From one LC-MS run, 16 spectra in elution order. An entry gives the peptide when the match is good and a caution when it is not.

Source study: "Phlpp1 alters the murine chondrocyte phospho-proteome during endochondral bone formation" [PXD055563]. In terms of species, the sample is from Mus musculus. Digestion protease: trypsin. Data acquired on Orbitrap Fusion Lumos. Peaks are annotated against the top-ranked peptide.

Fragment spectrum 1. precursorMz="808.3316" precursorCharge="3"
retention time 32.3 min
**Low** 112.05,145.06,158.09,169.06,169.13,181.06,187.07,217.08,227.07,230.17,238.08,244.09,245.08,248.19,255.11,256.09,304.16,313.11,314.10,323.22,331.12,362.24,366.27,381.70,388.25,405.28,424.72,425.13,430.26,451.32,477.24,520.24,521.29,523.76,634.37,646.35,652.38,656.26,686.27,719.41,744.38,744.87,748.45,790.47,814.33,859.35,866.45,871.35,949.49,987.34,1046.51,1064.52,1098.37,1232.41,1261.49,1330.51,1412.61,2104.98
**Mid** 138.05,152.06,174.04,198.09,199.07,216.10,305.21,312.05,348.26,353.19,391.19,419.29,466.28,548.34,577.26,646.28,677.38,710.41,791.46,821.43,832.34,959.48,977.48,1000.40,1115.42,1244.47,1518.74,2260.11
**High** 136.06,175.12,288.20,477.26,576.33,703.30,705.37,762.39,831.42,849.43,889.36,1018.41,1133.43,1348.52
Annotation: y1 +R 175.12, y2 +E 304.16, y3 +S 391.19, y4 +E 520.24, y5 +G 577.26, y9 987.34, b1 +[TMTpro]-G 362.24, b2 +D 477.26, b3 +V 576.33, b4 +E 705.37, b5 +G 762.39, b6 +S 849.43, b7 +Q 977.48, b8 +S 1064.52, y1-NH3 158.09, y6-H3PO4 646.28, y7-H3PO4 703.30, y8-H3PO4 832.34, y9-H3PO4 889.36, y10-H3PO4 1018.41, y10-H2O 1098.37, y11-H3PO4 1133.43, y12-H3PO4 1261.49, y13-H3PO4 1348.52, b5-H2O 744.38, b6-H2O 831.42, b7-H2O 959.48, b8-H2O 1046.51, a3 548.34, a4 677.38, a6 821.43, a7 949.49, int GS 145.06, int EG-H2O 169.06, int EG 187.07, int SQ-H2O 198.09, int ES-H2O 199.07, int SQ 216.10, int ES 217.08, int DE-H2O 227.07, int QD 244.09, int DE 245.08, int SQD-H2O 313.11, int SQD 331.12, intact tag 305.21
Top hit: [TMTpro]-GDVEGSQSQDEGEGS[Phospho]GESER
Reliability: 99%

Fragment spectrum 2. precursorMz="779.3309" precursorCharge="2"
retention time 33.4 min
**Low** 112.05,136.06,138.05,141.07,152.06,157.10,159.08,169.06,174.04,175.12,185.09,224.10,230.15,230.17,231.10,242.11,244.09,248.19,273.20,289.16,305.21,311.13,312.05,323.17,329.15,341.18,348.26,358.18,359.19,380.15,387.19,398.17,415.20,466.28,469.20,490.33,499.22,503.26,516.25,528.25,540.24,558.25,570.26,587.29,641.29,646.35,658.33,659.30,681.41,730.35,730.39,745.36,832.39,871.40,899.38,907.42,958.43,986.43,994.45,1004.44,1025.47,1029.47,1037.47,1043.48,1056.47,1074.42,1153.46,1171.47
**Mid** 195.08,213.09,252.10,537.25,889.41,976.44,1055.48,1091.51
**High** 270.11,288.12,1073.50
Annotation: y1 +R 175.12, y2 +N 289.16, y11 1074.42, y12 +P 1171.47, b2 +[Acetyl]-ST 231.10, b3 +G 288.12, b4 +V 387.19, y3-H3PO4 358.18, y4-H3PO4 415.20, y5-H3PO4 516.25, y6-H3PO4 587.29, y7-H3PO4 658.33, y8-H3PO4 745.36, y9-H3PO4 832.39, y10-H3PO4 889.41, y11-H3PO4 976.44, y12-H3PO4 1073.50, y12-H2O 1153.46, y12-H3PO4++ 537.25, b2-H2O 213.09, b3-H2O 270.11, a4 359.19, int TG-H2O 141.07, int GV 157.10, int TG 159.08, int PS 185.09, int PSG-H2O 224.10, int PSG 242.11, int PSGS 329.15, int GVPS 341.18
Top hit: [Acetyl]-STGVPSGSSAATGS[Phospho]NR
Reliability: 98%

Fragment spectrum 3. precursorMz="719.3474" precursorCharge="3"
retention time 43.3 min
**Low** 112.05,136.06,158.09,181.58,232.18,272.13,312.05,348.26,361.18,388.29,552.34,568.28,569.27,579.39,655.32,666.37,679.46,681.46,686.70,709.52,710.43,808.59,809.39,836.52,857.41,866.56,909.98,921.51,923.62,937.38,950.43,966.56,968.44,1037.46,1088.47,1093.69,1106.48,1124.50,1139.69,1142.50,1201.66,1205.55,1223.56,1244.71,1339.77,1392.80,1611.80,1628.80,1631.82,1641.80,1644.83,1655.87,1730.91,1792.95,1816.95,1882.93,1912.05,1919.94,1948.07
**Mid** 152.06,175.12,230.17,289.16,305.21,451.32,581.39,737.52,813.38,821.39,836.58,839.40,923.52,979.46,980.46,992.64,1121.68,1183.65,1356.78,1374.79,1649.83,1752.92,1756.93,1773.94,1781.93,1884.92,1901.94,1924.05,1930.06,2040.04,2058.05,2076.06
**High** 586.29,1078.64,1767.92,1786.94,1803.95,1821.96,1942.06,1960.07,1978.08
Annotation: y1 +R 175.12, y3 +GE 361.18, y5 +PQ 586.29, y8 +PSS[Phospho] 937.38, b1 +[TMTpro]-K[TMTpro] 737.52, b2 +V 836.58, b3 +S 923.62, y1-NH3 158.09, y5-H2O 568.28, y5-NH3 569.27, y6-H3PO4 655.32, y8-H3PO4 839.40, y9-H3PO4 968.44, b4-H3PO4 992.64, b5-H3PO4 1121.68, a1 709.52, a2 808.59, intact tag 305.21
Top hit: [TMTpro]-K[TMTpro]VSS[Phospho]EPSS[Phospho]PQGER
Reliability: 90%
Other contenders: [TMTpro]-K[TMTpro]VSS[Phospho]EPS[Phospho]SPQGER, 5%
Positional isomers that this scan does not fully resolve.

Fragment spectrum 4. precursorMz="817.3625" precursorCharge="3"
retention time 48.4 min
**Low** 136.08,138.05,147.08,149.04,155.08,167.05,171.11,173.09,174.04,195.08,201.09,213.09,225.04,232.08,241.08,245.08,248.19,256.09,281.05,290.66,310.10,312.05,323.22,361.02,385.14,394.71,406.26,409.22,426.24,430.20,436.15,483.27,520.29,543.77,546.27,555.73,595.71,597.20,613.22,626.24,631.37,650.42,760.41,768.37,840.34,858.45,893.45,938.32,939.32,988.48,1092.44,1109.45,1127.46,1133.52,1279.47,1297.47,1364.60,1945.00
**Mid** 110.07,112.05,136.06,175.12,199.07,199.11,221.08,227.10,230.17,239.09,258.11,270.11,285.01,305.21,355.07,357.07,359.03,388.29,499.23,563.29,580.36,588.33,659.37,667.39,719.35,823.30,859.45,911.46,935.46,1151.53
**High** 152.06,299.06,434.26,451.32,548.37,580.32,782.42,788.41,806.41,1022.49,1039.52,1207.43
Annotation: y1 +R 175.12, y4 +PGP 426.24, y5 +G 483.27, y6 +P 580.32, y6++ 290.66, y8 +PE 806.41, y9 +E 935.46, y10 +S 1022.49, y11 +E 1151.53, b1 +[TMTpro]-E 434.26, b3 +PG 588.33, b4 +A 659.37, b5 +E 788.41, b6 +A 859.45, b7 +E 988.48, y4-NH3 409.22, y6-NH3 563.29, y8-H2O++ 394.71, y11-H2O 1133.52, y14-H3PO4 1364.60, a1 406.26, a4 631.37, a5 760.41, int GAE 258.11, intact tag 305.21
Top hit: [TMTpro]-EPGAEAESGS[Phospho]ESEPEPGPGPR
Reliability: 50%
Other contenders: [TMTpro]-EPGAEAES[Phospho]GSESEPEPGPGPR, 50%
Positional isomers that this scan does not fully resolve.

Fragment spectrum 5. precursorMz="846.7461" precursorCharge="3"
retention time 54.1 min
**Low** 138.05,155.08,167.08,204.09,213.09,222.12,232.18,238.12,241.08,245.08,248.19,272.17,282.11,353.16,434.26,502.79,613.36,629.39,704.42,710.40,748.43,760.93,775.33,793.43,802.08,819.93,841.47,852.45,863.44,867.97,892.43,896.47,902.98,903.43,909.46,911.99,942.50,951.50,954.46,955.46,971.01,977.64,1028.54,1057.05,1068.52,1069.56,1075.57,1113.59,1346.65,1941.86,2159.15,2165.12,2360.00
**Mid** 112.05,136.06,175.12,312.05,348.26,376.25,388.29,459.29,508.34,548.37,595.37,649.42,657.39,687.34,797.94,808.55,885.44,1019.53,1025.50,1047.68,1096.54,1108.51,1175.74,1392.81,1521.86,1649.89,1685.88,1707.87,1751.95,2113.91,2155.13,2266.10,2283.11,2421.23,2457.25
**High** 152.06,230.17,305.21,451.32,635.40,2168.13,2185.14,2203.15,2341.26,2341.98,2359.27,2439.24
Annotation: y1 +K[TMTpro] 451.32, y3 +PS 635.40, b2 +[TMTpro]-PG 459.29, b4 +PT 657.39, b6 +PS 841.47, b9 +GTN 1113.59, y4-H3PO4 704.42, y7-H3PO4++ 502.79, y15-H3PO4++ 892.43, b15-H3PO4++ 819.93, b16-H3PO4++ 903.43, a4 629.39, intact tag 305.21
Top hit: [TMTpro]-PGPTPSGTNVGS[Phospho]SGRS[Phospho]PSK[TMTpro]
Reliability: 75%
Other contenders: [TMTpro]-PGPTPSGTNVGSS[Phospho]GRS[Phospho]PSK[TMTpro], 10%; something unlisted, 15%
Positional isomers that this scan does not fully resolve.

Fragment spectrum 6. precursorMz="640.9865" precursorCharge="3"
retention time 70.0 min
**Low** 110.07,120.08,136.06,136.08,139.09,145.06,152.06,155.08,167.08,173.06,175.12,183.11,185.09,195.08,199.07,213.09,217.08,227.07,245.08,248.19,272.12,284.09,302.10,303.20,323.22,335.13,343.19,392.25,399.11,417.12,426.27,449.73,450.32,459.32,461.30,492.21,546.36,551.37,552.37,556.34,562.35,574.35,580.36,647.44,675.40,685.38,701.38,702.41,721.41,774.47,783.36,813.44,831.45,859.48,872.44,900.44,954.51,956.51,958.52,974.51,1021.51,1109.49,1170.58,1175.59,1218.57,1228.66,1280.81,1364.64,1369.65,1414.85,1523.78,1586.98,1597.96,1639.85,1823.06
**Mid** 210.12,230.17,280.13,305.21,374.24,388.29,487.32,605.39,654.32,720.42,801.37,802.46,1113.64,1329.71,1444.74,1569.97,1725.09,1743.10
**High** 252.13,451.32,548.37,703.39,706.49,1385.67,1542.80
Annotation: y1 +K[TMTpro] 451.32, y2 +P 548.37, y3 +G 605.39, y3++ 303.20, y4 +D 720.42, y7 +GDE 1021.51, b4 801.37, b5 +V 900.44, y4-H2O 702.41, y5-H2O 831.45, b2-H3PO4 487.32, b3-H3PO4 574.35, b3-H2O 654.32, b4-H3PO4 703.39, b4-H2O 783.36, b5-H3PO4 802.46, b6-H3PO4 859.48, b7-H3PO4 974.51, b9-H3PO4 1218.57, a5 872.44, int VGD 272.12, int GDE-H2O 284.09, int GDE 302.10, int GDED 417.12, intact tag 305.21
Top hit: [TMTpro]-S[Phospho]LSEVGDEDGPK[TMTpro]
Reliability: 50%
Other contenders: [TMTpro]-SLS[Phospho]EVGDEDGPK[TMTpro], 50%
Positional isomers that this scan does not fully resolve.

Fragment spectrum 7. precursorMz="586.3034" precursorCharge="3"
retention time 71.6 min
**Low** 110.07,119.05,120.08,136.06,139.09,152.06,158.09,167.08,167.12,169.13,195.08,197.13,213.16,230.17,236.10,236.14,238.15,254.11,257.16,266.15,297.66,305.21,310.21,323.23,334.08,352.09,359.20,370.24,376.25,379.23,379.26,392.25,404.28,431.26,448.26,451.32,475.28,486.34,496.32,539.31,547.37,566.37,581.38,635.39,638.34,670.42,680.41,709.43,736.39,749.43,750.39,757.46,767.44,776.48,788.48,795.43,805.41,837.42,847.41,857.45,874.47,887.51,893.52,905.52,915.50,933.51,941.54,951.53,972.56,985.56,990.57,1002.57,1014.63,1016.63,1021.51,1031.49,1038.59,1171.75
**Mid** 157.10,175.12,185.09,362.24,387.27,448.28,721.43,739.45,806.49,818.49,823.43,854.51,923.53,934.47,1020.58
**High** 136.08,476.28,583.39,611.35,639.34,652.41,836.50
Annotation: y1 +R 175.12, y3 +IV 387.27, y4 +V 486.34, y5 +P 583.39, y6 +S[Phospho] 750.39, y7 +S 837.42, y8 +P 934.47, y9 +S 1021.51, b1 +[TMTpro]-G 362.24, b2 +N 476.28, b3 +Y 639.34, b4 +P 736.39, b5 +S 823.43, y1-NH3 158.09, y2-NH3 257.16, y3-NH3 370.24, y5-NH3 566.37, y6-H3PO4 652.41, y7-H3PO4 739.45, y8-H3PO4 836.50, y9-H3PO4 923.53, y10-H3PO4 1020.58, b5-H2O 805.41, a2 448.28, a3 611.35, a5 795.43, int PS-CO 157.10, int PS-H2O 167.08, int PV-CO 169.13, int PS 185.09, int PV 197.13, int VI 213.16, int PVI 310.21, int PSS[Phospho]-H2O 334.08, int PSS[Phospho] 352.09, Y immonium 136.08, intact tag 305.21
Top hit: [TMTpro]-GNYPSPSS[Phospho]PVIVR
Reliability: 95%

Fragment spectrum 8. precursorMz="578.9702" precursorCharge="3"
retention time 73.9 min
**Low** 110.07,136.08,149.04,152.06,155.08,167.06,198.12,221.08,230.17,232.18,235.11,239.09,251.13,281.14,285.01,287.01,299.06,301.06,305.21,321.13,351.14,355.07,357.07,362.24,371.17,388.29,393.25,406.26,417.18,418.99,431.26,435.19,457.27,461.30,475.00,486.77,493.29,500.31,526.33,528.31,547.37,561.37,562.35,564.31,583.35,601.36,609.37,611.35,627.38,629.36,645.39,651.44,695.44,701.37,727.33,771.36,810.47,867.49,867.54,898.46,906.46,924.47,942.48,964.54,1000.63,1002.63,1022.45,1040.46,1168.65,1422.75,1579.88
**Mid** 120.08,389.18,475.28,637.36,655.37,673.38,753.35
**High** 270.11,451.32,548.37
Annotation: y1 +K[TMTpro] 451.32, y2 +P 548.37, y3 +F 695.44, y4 +D 810.47, y5 +G 867.49, y6 +P 964.54, b1 +[TMTpro]-T 406.26, b4 +S[Phospho]PT 771.36, b7 +PGD 1040.46, b2-H3PO4 475.28, b4-H3PO4 673.38, b4-H2O 753.35, b7-H3PO4 942.48, b7-H2O 1022.45, int PG 155.08, int PGD 270.11, int PGDF 417.18, F immonium 120.08, intact tag 305.21
Top hit: [TMTpro]-TS[Phospho]PTPGDFPK[TMTpro]
Reliability: 75%
Other contenders: [TMTpro]-TSPT[Phospho]PGDFPK[TMTpro], 20%
Positional isomers that this scan does not fully resolve.

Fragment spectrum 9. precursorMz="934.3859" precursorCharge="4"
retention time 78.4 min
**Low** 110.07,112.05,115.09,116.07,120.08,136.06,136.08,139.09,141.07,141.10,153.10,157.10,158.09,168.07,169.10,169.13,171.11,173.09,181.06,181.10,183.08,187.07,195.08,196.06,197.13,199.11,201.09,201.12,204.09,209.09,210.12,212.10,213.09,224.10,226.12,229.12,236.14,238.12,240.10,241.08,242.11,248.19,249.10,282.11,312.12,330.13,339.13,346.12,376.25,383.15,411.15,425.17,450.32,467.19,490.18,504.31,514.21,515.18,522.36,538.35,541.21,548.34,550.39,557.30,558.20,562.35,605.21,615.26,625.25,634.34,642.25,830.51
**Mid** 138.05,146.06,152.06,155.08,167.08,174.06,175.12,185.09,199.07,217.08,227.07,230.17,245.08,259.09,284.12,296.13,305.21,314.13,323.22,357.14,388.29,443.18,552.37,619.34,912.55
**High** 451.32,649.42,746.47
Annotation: y1 +K[TMTpro] 451.32, y2 +T 552.37, y3 +P 649.42, y4 +P 746.47, b1 +[Acetyl]-M 174.06, b4 +EDP 515.18, a1 146.06, int PSG-H2O 224.10, int PSG 242.11, int EEA-H2O 312.12, int EEA 330.13, int PSGD 357.14, int PGM[Oxidation]GM 490.18, int PGM[Oxidation]GMD 605.21, intact tag 305.21
Top hit: [Acetyl]-MEDPS[Phospho]EEAEQPSGDPGM[Oxidation]GMDSVEAGDTTPPTK[TMTpro]
Reliability: 20%
Other contenders: [Acetyl]-MEDPS[Phospho]EEAEQPSGDPGMGM[Oxidation]DSVEAGDTTPPTK[TMTpro], 15%; [Acetyl]-MEDPSEEAEQPSGDPGM[Oxidation]GMDSVEAGDTT[Phospho]PPTK[TMTpro], 5%; [Acetyl]-MEDPSEEAEQPSGDPGM[Oxidation]GMDSVEAGDT[Phospho]TPPTK[TMTpro], 5%; something unlisted, 55%
Positional isomers that this scan does not fully resolve.

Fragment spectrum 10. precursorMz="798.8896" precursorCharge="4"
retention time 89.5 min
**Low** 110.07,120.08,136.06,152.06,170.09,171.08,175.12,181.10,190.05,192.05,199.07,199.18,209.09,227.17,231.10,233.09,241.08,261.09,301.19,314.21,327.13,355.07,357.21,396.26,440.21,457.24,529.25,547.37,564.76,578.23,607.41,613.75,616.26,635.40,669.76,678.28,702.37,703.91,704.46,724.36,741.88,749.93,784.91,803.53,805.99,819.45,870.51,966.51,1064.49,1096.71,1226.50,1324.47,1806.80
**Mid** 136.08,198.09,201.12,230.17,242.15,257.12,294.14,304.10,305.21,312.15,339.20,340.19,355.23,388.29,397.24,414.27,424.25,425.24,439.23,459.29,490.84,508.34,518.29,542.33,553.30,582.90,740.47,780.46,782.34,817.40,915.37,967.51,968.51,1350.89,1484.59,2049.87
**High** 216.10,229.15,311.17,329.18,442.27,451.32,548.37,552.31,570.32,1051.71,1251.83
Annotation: y1 +K[TMTpro] 451.32, y2 +P 548.37, y3++ +K[TMTpro] 490.84, y4 +A 1051.71, y5++ +L 582.90, y6 +S 1251.83, y7 +V 1350.89, y8++ +E 740.47, y9++ +M 805.99, y10++ +E 870.51, b3 +[TMTpro]-SGS[Phospho] 616.26, b6 +PSD 915.37, b10 1324.47, b3-H3PO4 518.29, b5-H3PO4 702.37, b5-H2O 782.34, b6-H3PO4 817.40, b10-H3PO4 1226.50, b12-H3PO4 1484.59, int SLAK[TMTpro] 704.46, intact tag 305.21
Top hit: [TMTpro]-SGS[Phospho]PSDNS[Phospho]GAEEMEVSLAK[TMTpro]PK[TMTpro]
Reliability: 90%
Other contenders: [TMTpro]-S[Phospho]GSPSDNS[Phospho]GAEEMEVSLAK[TMTpro]PK[TMTpro], 10%
Positional isomers that this scan does not fully resolve.

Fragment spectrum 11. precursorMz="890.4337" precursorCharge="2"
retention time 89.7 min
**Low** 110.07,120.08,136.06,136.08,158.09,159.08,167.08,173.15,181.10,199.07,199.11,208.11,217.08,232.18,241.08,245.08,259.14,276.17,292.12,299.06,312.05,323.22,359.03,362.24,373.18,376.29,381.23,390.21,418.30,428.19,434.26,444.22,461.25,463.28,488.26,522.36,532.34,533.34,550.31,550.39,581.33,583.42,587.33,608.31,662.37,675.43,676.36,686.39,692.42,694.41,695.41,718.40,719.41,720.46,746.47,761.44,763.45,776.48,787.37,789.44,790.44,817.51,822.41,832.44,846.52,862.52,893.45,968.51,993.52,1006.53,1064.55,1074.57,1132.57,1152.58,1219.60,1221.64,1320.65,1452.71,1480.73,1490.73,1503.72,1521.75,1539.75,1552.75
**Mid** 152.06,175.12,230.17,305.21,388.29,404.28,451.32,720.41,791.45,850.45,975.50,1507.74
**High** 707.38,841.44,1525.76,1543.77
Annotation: y1 +R 175.12, y2 +T 276.17, y3 +N 390.21, y4 +A 461.25, y5 +F 608.31, y6 +V 707.38, y7 +D 822.41, y8 +A 893.45, y9 +L 1006.53, b1 +[TMTpro]-G 362.24, b2 +T 463.28, b3 +S 550.31, y1-NH3 158.09, y2-NH3 259.14, y3-NH3 373.18, y4-NH3 444.22, y11-H3PO4 1132.57, y12-H3PO4 1219.60, y13-H3PO4 1320.65, b5-H3PO4 676.36, b6-H3PO4 789.44, b8-H3PO4 975.50, b9-H3PO4 1074.57, b10-H3PO4 1221.64, prec-H3PO4++ 841.44, F immonium 120.08, intact tag 305.21
Top hit: [TMTpro]-GTSGS[Phospho]LADVFANTR
Reliability: 98%

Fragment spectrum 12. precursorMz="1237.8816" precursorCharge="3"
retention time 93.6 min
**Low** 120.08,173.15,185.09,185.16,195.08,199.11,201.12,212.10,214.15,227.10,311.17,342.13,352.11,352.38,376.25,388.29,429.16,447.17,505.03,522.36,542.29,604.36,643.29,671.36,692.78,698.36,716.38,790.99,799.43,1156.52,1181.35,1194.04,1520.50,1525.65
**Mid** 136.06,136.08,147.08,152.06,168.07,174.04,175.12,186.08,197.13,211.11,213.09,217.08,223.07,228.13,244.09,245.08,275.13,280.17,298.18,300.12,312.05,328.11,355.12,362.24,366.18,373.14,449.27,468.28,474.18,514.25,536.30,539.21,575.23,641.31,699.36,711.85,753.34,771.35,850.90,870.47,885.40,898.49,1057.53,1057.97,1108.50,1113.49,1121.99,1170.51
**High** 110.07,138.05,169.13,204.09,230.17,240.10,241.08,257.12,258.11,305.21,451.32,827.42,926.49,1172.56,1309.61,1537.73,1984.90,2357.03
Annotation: y1 +Q 147.08, y2 +Q 275.13, b1 +[TMTpro]-G 362.24, b2 +S 449.27, b3 +S 536.30, b4 +Y 699.36, b5 +Q 827.42, b6 +V 926.49, b7 +M 1057.53, b8 +D 1172.56, b9 +H 1309.61, b10++ +L 711.85, b11 +D 1537.73, b12++ +Y 850.90, y2-H2O 257.12, y2-NH3 258.11, b13-H3PO4++ 885.40, b15-H3PO4 1984.90, b17-H3PO4++ 1121.99, b18-H3PO4 2357.03, a4 671.36, a5 799.43, a6 898.49, int PVT-H2O 280.17, int PVT 298.18, int NPV 311.17, int NEE-H2O 355.12, int DHL 366.18, int NEE 373.14, int TTDE 447.17, int TNEE 474.18, int PVTTD 514.25, int PVTTDE 643.29, H immonium 110.07, Y immonium 136.08, intact tag 305.21
Top hit: [TMTpro]-GSSYQVMDHLDYS[Phospho]TNEENPVTTDEQIVQQ
Reliability: 85%
Other contenders: [TMTpro]-GSSYQVMDHLDYST[Phospho]NEENPVTTDEQIVQQ, 10%
Positional isomers that this scan does not fully resolve.

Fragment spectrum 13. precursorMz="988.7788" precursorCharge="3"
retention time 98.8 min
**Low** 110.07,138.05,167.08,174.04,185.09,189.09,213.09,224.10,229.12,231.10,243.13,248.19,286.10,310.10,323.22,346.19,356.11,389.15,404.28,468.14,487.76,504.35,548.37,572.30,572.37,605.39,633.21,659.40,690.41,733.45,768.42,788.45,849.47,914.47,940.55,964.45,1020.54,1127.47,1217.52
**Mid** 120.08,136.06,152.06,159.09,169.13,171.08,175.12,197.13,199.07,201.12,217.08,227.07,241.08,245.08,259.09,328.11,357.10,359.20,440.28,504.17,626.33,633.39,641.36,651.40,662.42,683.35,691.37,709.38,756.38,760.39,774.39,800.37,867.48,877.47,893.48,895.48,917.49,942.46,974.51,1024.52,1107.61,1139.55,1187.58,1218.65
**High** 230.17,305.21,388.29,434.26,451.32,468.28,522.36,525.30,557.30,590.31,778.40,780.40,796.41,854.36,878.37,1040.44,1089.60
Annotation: y1 +R 175.12, y3 +PS 359.20, y5 +PT 557.30, y8 +PGS[Phospho] 878.37, y11 +PVL 1187.58, b1 +[TMTpro]-E 434.26, y6-H3PO4 626.33, y7-H3PO4 683.35, y8-H3PO4 780.40, y9-H3PO4 893.48, y11-H3PO4 1089.60, y12-H3PO4 1218.65, b3-H3PO4 590.31, b5-H3PO4 774.39, b5-H2O 854.36, b6-H2O 1040.44, b7-H2O 1127.47, W immonium 159.09, intact tag 305.21
Top hit: [TMTpro]-ESS[Phospho]PSWSTDSSLEPVLPGS[Phospho]PTPSR
Reliability: 80%
Other contenders: [TMTpro]-ES[Phospho]SPSWSTDSSLEPVLPGS[Phospho]PTPSR, 20%
Positional isomers that this scan does not fully resolve.

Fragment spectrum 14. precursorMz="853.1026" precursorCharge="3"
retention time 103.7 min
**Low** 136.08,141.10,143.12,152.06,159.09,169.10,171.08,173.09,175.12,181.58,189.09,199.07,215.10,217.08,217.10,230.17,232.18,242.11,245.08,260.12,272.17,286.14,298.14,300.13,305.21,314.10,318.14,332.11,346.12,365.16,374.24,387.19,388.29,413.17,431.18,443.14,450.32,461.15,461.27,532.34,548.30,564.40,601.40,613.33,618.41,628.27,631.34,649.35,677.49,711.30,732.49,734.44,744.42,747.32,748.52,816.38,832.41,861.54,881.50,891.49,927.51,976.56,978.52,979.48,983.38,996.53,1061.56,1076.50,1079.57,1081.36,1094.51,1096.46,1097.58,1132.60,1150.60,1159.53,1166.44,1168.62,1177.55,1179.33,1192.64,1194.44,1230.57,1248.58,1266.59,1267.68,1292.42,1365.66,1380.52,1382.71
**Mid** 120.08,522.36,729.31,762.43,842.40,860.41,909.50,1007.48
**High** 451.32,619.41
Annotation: y1 +K[TMTpro] 451.32, y2 +A 522.36, y3 +P 619.41, y4 +I 732.49, y5 +E 861.54, y6 +D 976.56, y8 +DT 1192.64, b4 747.32, b5 +L 860.41, b6 +F 1007.48, b7 +S 1094.51, b9 +TA 1266.59, b10 +V 1365.66, y3-H2O 601.40, b2-H3PO4 461.27, b3-H3PO4 548.30, b3-H2O 628.27, b4-H3PO4 649.35, b4-H2O 729.31, b5-H3PO4 762.43, b5-H2O 842.40, b6-H3PO4 909.50, b7-H3PO4 996.53, b7-H2O 1076.50, b8-H3PO4 1097.58, b8-H2O 1177.55, b9-H3PO4 1168.62, b9-H2O 1248.58, b10-H3PO4 1267.68, b11-H3PO4 1382.71, a5 832.41, a6 979.48, int PA-CO 141.10, int PA 169.10, int ST-H2O 171.08, int TA 173.09, int ST 189.09, int DT-H2O 199.07, int VD 215.10, int DT 217.08, int STA-H2O 242.11, int DE 245.08, int STA 260.12, int AVD 286.14, int DTD-H2O 314.10, int DTD 332.11, int TDE 346.12, int TAVD 387.19, int VDTD 431.18, int DTDE 461.15, F immonium 120.08, intact tag 305.21
Top hit: [TMTpro]-S[Phospho]SSTLFSTAVDTDEIPAK[TMTpro]
Reliability: 50%
Other contenders: [TMTpro]-SS[Phospho]STLFSTAVDTDEIPAK[TMTpro], 40%; [TMTpro]-SSS[Phospho]TLFSTAVDTDEIPAK[TMTpro], 5%
Positional isomers that this scan does not fully resolve.

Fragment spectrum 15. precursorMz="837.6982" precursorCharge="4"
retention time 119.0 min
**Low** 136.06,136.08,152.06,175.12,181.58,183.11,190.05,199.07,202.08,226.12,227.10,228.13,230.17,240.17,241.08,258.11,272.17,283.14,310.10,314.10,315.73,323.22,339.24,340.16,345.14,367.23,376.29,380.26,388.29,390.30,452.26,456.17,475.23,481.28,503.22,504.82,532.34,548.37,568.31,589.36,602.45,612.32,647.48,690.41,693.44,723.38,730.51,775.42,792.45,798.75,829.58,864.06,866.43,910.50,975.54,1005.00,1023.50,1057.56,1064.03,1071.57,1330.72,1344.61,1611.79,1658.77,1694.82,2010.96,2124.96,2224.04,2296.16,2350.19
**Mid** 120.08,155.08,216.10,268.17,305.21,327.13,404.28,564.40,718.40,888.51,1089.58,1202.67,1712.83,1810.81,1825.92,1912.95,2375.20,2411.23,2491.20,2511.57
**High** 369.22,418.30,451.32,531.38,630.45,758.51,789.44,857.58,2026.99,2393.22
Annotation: y1 +R 175.12, y2 +P 272.17, y3 +P 369.22, y16 1810.81, y19 +NSI 2124.96, y20 +V 2224.04, y23 +PGL 2491.20, b1 +[TMTpro]-L 418.30, b2 +L 531.38, b3 +V 630.45, b4 +Q 758.51, b5 +V 857.58, y4-H3PO4 452.26, y7-H3PO4 792.45, y11-H3PO4++ 612.32, y15-H3PO4 1611.79, y16-H3PO4 1712.83, y17-H3PO4 1825.92, y18-H3PO4 1912.95, y19-H3PO4 2026.99, y22-H3PO4 2296.16, y23-H3PO4 2393.22, a1 390.30, a3 602.45, a4 730.51, a5 829.58, int PG 155.08, int NS 202.08, int VQ 228.13, int PGL 268.17, int VPGL 367.23, int PGLVN 481.28, int PGLVNS 568.31, intact tag 305.21
Top hit: [TMTpro]-LLVQVPGLVNSITATSEASC[Carbamidomethyl]LPSRT[Phospho]PPR
Reliability: 85%
Other contenders: [TMTpro]-LLVQVPGLVNSITATSEASC[Carbamidomethyl]LPS[Phospho]RTPPR, 10%
Positional isomers that this scan does not fully resolve.

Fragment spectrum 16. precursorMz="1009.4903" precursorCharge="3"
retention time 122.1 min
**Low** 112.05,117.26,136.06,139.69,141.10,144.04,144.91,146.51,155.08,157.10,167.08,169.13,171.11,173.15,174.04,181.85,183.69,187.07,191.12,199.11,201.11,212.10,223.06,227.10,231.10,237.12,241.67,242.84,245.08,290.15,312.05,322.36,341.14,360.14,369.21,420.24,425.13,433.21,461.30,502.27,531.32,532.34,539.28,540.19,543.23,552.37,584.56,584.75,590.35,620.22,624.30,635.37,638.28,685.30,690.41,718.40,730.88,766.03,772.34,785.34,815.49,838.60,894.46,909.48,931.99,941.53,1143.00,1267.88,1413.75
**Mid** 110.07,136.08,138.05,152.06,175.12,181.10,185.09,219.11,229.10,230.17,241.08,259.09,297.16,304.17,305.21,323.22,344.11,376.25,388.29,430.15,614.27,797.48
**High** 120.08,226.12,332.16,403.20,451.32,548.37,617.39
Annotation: y1 +K[TMTpro] 451.32, y2 +P 548.37, b2 +[Acetyl]-AA 185.09, b3 +F 332.16, b4 +A 403.20, b5 +V 502.27, y3-H3PO4 617.39, y5-H3PO4 815.49, y15-H3PO4++ 909.48, b2-H2O 167.08, a2 157.10, a3 304.17, int AV 171.11, int PT-H2O 181.10, int AF-CO 191.12, int PT 199.11, int PM-CO 201.11, int AF 219.11, int PQ 226.12, int EP 227.10, int PM 229.10, int AFA 290.15, int PQA 297.16, int DPQ 341.14, int PMM 360.14, int PTLG 369.21, int FAVD 433.21, F immonium 120.08, intact tag 305.21
Top hit: [Acetyl]-AAFAVDPQAPTLGSEPMMLGSPTS[Phospho]PK[TMTpro]
Reliability: 55%
Other contenders: [Acetyl]-AAFAVDPQAPTLGS[Phospho]EPMMLGSPTSPK[TMTpro], 15%; [Acetyl]-AAFAVDPQAPTLGSEPMMLGS[Phospho]PTSPK[TMTpro], 10%; something unlisted, 20%
Positional isomers that this scan does not fully resolve.